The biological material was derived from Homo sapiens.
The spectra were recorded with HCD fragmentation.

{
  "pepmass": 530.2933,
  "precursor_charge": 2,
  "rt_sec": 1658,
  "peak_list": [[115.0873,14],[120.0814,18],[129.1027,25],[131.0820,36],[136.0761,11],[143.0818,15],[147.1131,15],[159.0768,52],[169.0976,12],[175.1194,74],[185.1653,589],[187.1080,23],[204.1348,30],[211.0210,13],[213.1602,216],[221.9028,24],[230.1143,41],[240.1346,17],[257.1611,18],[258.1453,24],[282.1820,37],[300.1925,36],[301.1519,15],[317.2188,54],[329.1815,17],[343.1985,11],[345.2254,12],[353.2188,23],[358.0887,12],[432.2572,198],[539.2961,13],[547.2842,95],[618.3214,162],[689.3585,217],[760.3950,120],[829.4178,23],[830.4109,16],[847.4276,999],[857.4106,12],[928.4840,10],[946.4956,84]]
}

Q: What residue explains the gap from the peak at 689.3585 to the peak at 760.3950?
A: Gap of 71.0365 observed, consistent with residue mass 71.0371 for alanine (A).

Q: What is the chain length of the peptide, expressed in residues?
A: Residue count: 11.

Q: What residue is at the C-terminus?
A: The residue is arginine (R).

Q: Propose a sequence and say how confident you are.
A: IVSAAADSAVR
Posterior probability: 99%

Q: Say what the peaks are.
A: 175.1194 is y1 | 345.2254 is y3 | 432.2572 is y4 | 547.2842 is y5 | 618.3214 is y6 | 689.3585 is y7 | 760.3950 is y8 | 847.4276 is y9 | 946.4956 is y10 | 213.1602 is b2 | 300.1925 is b3 | 257.1611 is y2-NH3 | 301.1519 is y6-NH3++ | 829.4178 is y9-H2O | 928.4840 is y10-H2O | 282.1820 is b3-H2O | 353.2188 is b4-H2O | 185.1653 is a2 | 115.0873 is internal AA-CO | 131.0820 is internal SA-CO | 143.0818 is internal AA | 159.0768 is internal SA | 169.0976 is internal VS-H2O | 187.1080 is internal VS | 230.1143 is internal SAA | 240.1346 is internal VSA-H2O | 258.1453 is internal VSA | 329.1815 is internal VSAA

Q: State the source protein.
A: Elongator complex protein 2 (ELP2, Q6IA86), residues 130 to 140.

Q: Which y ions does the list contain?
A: y1, y3, y4, y5, y6, y7, y8, y9 and y10.

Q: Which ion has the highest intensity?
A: m/z 847.4276 is y9: the last 9 residues (SAAADSAVR), charge 1+.